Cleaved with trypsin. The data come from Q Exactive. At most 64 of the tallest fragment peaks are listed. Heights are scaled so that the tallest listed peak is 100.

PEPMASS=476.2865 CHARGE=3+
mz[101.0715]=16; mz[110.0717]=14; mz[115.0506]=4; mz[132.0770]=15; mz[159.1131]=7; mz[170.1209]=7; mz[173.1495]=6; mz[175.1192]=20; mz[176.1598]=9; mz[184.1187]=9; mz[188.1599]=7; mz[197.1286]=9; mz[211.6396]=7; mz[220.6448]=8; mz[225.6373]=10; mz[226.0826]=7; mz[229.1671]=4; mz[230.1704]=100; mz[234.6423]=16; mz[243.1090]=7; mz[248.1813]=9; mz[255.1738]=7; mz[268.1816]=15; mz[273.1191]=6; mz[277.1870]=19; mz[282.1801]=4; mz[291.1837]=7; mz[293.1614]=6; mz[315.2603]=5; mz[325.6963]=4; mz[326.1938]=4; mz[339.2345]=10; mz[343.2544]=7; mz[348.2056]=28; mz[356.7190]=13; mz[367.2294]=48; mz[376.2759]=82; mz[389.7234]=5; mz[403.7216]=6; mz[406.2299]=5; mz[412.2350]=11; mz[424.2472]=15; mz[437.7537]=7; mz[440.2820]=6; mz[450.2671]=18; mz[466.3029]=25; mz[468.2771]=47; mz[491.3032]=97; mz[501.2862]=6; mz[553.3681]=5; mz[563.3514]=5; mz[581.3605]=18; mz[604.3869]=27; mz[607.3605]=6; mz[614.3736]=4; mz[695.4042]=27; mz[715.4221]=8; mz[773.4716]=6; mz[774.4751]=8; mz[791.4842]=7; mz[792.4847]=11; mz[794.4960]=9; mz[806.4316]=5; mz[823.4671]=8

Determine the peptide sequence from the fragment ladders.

A neutral mass of 1425.838 Da follows from the precursor at m/z 476.2865 with charge 3+.

The y-ion series, read from the C-terminus, with a start of 19.018 (water plus a proton):
y1 376.2759: +357.2581 = K(+229.16)
y2 491.3032: +115.0273 = D
y3 604.3869: +113.0837 = L/I
Delta (MH+ - last y): 822.46 = residues not identified by this step

Stepping through the b ions from the N-terminus, beginning from a proton (1.007):
b1 367.2294: +366.2221 = H with the terminal +229.16
b2 468.2771: +101.0477 = T
b3 581.3605: +113.0834 = L/I
b4 695.4042: +114.0437 = N
b5 823.4671: +128.0629 = Q
Last b -> MH+ - H2O (whole peptide): 585.37 = residues not identified by this step

Calculated mass 1425.835 Da; matched peptide (+229.16)-HTLNQIDK(+229.16). Note that the steps do not separate L from I.

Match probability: 0.99
Interpreted peaks:
101.0715 → Q immonium
110.0717 → H immonium
184.1187 → b1 2+
225.6373 → b2-H2O 2+
230.1704 → intact tag
234.6423 → b2 2+
243.1090 → int. NQ
282.1801 → b3-H2O 2+
291.1837 → b3 2+
339.2345 → a1
348.2056 → b4 2+
367.2294 → b1
376.2759 → y1
403.7216 → b5-NH3 2+
412.2350 → b5 2+
440.2820 → a2
450.2671 → b2-H2O
468.2771 → b2
491.3032 → y2
553.3681 → a3
563.3514 → b3-H2O
581.3605 → b3
604.3869 → y3
695.4042 → b4
715.4221 → y4-NH3
806.4316 → b5-NH3
823.4671 → b5